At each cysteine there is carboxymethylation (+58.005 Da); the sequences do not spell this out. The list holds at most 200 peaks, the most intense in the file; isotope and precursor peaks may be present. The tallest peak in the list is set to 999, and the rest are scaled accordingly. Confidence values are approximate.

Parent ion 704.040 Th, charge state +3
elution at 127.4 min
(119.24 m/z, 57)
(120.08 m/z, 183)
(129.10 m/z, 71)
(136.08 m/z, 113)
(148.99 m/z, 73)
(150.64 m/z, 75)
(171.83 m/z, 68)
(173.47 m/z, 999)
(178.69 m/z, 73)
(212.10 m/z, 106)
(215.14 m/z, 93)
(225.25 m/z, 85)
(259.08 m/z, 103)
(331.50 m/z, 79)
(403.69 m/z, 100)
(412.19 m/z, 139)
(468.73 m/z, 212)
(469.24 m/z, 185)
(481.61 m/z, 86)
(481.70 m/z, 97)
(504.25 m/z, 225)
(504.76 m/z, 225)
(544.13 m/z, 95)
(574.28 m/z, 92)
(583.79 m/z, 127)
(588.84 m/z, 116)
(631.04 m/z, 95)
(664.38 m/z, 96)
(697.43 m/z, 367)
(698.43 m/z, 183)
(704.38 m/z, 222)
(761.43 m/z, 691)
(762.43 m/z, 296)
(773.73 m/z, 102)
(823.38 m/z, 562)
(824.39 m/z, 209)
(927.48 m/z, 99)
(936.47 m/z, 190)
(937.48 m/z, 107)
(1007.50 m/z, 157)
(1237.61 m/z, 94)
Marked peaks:
ion	m/z
y7	761.43
b7	823.38
b7++	412.19
b8	936.47
b8++	468.73
b9	1007.50
b9++	504.25
y1-H2O	129.10
y7-CH4SO	697.43
b11-H2O++	574.28
Imm-Y	136.08
b8++ 13C	469.24
b9++ 13C	504.76
y7-CH4SO 13C	698.43
y7 13C	762.43
b7 13C	824.39
b8 13C	937.48
Call: RYAICSALAASALPALVM(+15.99)SK (prob. 0.60)

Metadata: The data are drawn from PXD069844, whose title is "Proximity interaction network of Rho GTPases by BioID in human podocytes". In terms of species, the sample is from Homo sapiens. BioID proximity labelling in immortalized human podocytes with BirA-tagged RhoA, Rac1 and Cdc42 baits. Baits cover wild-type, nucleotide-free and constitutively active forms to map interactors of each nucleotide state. Recorded for this sample: material: immortalized podocytes, streptavidin pulldown. Enzyme used for proteolysis: trypsin. Spectrometer: Orbitrap Fusion.